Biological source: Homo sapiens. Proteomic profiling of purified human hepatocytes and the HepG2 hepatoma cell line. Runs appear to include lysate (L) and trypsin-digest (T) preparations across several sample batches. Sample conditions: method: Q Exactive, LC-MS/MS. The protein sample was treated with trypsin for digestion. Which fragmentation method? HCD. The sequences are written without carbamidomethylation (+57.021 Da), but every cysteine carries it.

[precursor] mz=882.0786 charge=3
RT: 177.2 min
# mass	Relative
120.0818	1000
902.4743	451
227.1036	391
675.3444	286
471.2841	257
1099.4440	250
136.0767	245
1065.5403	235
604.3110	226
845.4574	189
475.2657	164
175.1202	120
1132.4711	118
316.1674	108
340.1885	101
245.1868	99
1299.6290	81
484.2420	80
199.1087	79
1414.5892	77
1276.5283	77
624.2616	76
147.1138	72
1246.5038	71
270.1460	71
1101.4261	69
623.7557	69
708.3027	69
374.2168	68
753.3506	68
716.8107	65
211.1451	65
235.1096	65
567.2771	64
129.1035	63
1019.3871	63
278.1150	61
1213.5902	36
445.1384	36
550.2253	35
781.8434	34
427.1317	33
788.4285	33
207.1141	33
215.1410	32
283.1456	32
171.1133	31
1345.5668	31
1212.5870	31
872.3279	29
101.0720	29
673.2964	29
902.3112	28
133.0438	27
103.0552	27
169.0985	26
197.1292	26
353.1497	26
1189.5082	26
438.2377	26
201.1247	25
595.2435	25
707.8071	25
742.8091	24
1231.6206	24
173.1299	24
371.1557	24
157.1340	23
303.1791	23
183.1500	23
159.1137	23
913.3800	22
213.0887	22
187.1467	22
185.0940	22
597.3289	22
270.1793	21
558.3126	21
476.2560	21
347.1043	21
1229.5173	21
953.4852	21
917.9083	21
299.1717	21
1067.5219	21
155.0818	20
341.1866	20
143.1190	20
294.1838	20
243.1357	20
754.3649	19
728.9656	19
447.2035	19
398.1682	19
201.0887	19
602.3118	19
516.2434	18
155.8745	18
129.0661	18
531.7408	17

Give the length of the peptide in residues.
A total of 25 residues.

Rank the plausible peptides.
  TPAPAEGQ[Deamidated]CADFVSFYGGLAETAQR (prob. 0.99)

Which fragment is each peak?
imm Q: 101.0720
imm F: 120.0818
imm C(cam): 133.0438
imm Y: 136.0767
internal-PA: 169.0985
a2: 171.1133
y1: 175.1202
b2: 199.1087
internal-AE: 201.0887
internal-SF-CO: 207.1141
internal-SF: 235.1096
b3: 270.1460
internal-YGG: 278.1150
internal-GGLA: 299.1717
y2: 303.1791
internal-GQ[Deamidated]C: 347.1043
y3: 374.2168
b5: 438.2377
y4: 475.2657
b6: 567.2771
y5: 604.3110
y6: 675.3444
b8: 753.3506
y7: 788.4285
y8: 845.4574
y9: 902.4743
b9: 913.3800
y10: 1065.5403
b11: 1099.4440
b12: 1246.5038
y12: 1299.6290
b13: 1345.5668
b14-H2O: 1414.5892

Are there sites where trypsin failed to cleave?
It has none.

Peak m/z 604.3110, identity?
For m/z 604.3110, the assignment is y5: the last 5 residues (ETAQR), charge 1+.

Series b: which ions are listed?
b2, b3, b5, b6, b8, b9, b11, b12 and b13.

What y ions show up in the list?
y1, y2, y3, y4, y5, y6, y7, y8, y9, y10 and y12.